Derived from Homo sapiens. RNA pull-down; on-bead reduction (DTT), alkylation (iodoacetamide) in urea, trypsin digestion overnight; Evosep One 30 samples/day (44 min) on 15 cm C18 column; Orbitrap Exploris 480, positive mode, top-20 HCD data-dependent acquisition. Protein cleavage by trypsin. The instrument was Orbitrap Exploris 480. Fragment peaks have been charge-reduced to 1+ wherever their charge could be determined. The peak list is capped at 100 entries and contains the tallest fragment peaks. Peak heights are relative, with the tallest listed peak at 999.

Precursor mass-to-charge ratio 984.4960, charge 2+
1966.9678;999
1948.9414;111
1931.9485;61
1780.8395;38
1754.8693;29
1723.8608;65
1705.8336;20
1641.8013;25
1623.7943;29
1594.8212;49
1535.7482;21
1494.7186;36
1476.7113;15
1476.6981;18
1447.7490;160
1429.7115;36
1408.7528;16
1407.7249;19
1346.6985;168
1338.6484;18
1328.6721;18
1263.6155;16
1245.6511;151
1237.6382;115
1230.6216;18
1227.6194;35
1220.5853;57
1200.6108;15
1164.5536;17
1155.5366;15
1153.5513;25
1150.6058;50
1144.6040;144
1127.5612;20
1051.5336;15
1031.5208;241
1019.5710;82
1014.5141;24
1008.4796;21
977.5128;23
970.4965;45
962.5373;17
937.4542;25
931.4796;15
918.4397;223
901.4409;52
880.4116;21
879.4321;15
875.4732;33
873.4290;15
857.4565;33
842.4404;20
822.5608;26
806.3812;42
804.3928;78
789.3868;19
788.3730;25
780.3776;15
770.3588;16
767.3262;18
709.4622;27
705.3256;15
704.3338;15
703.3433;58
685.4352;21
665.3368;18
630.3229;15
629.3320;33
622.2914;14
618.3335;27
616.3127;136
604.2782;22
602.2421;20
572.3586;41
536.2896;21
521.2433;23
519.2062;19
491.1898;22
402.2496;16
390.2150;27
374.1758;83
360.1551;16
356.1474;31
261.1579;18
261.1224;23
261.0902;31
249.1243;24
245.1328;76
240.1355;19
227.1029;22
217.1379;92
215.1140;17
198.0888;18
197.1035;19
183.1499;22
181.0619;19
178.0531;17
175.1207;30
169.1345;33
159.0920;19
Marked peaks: imm. W = 159.0920 | a2 = 217.1379 | PE internal = 227.1029 | b2 = 245.1328 | FT internal = 249.1243 | ME internal = 261.0902 | b3 = 374.1758 | y3 = 390.2150 | b4 = 521.2433 | b5-H2O = 604.2782 | y5 = 616.3127 | b5 = 622.2914 | y12-NH3²⁺ = 665.3368 | y6 = 703.3433 | b6-H2O = 705.3256 | y7 = 804.3928 | b7-H2O = 806.3812 | y8 = 918.4397 | y9 = 1031.5208 | y10 = 1144.6040 | y11 = 1245.6511 | y12 = 1346.6985 | y13 = 1447.7490 | y14 = 1594.8212 | y15 = 1723.8608
Suggested sequence: IMEFTTTLLNTSPEGWK
Posterior probability: 0.99
Modifications: none
Elemental formula: C89H138N20O28S
Calculated mass: 1966.9710 Da
Precursor error: +3.3 ppm
Matched intensity: 40%
Source protein: DNA-dependent protein kinase catalytic subunit (PRKDC, P78527)
Position in protein: 1341-1357
Species: Homo sapiens
Stretches of unproven order: I1-M2, P13-E14, G15-K17